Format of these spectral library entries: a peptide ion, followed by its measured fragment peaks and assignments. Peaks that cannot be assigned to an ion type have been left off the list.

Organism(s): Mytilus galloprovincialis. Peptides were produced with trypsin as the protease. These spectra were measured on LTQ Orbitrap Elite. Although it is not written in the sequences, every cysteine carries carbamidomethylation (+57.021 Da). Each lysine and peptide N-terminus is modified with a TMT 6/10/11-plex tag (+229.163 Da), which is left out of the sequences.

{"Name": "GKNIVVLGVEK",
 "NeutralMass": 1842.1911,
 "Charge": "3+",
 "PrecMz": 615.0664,
 "peaks": [[1239.8062, 92, "b8"], [1069.7010, 335, "b6"], [972.6158, 65, "y7"], [970.6390, 616, "b5"], [942.6387, 292, "a5"], [873.5556, 253, "y6"], [871.5677, 664, "b4"], [843.5750, 943, "a4"], [774.4857, 337, "y5"], [758.4863, 473, "b3"], [730.4933, 176, "a3"], [661.4031, 474, "y4"], [604.3776, 154, "y3"], [505.3151, 251, "y2"], [376.2728, 318, "y1"], [230.1685, 1000, "whole tag"]]}
Probability: 99%

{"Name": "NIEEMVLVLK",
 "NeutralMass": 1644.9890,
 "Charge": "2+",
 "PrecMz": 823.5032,
 "peaks": [[1157.6382, 116, "b8"], [1058.5703, 431, "b7"], [945.4902, 659, "b6"], [846.4235, 714, "b5"], [818.4286, 177, "a5"], [715.3823, 795, "b4"], [701.5126, 83, "y4"], [687.3857, 201, "a4"], [588.4291, 147, "y3"], [586.3397, 312, "b3"], [489.3594, 331, "y2"], [457.2969, 216, "b2"], [429.3023, 219, "a2"], [390.1337, 47, "internal EEM"], [376.2758, 391, "y1"], [344.2136, 677, "b1"], [316.2194, 137, "a1"], [230.1702, 1000, "whole tag"]]}
Probability: 99%

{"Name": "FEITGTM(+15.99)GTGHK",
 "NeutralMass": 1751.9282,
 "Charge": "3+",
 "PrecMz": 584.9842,
 "peaks": [[1119.5829, 41, "b9-CH4SO"], [969.5266, 62, "y8-CH4SO"], [878.4822, 178, "b6"], [860.4728, 220, "b6-H2O"], [850.4879, 159, "a6"], [811.4616, 114, "y6-CH4SO"], [777.4347, 394, "b5"], [759.4191, 42, "b5-H2O"], [728.4244, 225, "y5"], [720.4136, 341, "b4"], [710.4132, 52, "y5-H2O"], [702.4004, 44, "b4-H2O"], [692.4194, 58, "a4"], [671.4038, 95, "y4"], [619.3656, 511, "b3"], [591.3710, 203, "a3"], [570.3563, 652, "y3"], [513.3344, 638, "y2"], [506.2814, 1000, "b2"], [478.2867, 169, "a2"], [377.2390, 193, "b1"], [376.2758, 878, "y1"], [364.7176, 55, "y5²⁺"], [349.2438, 156, "a1"], [336.2052, 47, "y4²⁺"], [230.1703, 963, "whole tag"], [195.0878, 55, "internal GH"], [167.0928, 99, "internal GH-CO"], [159.0763, 62, "internal TG"], [141.0662, 64, "internal TG-H2O"], [120.0808, 68, "imm(F)"], [110.0712, 426, "imm(H)"]]}
Probability: 99%

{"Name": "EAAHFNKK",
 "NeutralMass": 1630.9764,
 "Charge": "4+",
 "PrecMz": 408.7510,
 "peaks": [[994.6448, 352, "y4"], [847.5761, 184, "y3"], [733.5322, 45, "y2"], [638.3475, 79, "b4"], [610.3525, 141, "a4"], [501.2870, 710, "b3"], [473.2922, 213, "a3"], [430.2498, 569, "b2"], [402.2554, 153, "a2"], [376.2757, 172, "y1"], [359.2130, 268, "b1"], [331.2180, 72, "a1"], [319.6771, 26, "b4²⁺"], [230.1703, 564, "whole tag"], [120.0808, 206, "imm(F)"], [110.0712, 1000, "imm(H)"]]}
Probability: 99%

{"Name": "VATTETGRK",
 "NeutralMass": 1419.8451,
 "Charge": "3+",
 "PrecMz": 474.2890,
 "peaks": [[1420.8480, 86, "prec"], [1092.6213, 77, "y8"], [832.4570, 46, "b6"], [802.4581, 88, "y5-NH3"], [731.4122, 135, "b5"], [703.4181, 59, "a5"], [690.4421, 180, "y4"], [673.4202, 149, "y4-NH3"], [602.3717, 149, "b4"], [584.3599, 57, "b4-H2O"], [572.3724, 260, "y3-NH3"], [546.8145, 90, "y8²⁺"], [515.3495, 45, "y2-NH3"], [501.3235, 153, "b3"], [483.3129, 85, "b3-H2O"], [400.2755, 185, "b2"], [376.2759, 220, "y1"], [329.2390, 176, "b1"], [301.2440, 149, "a1"], [230.1703, 1000, "whole tag"], [102.0547, 72, "imm(E)"]]}
Probability: 99%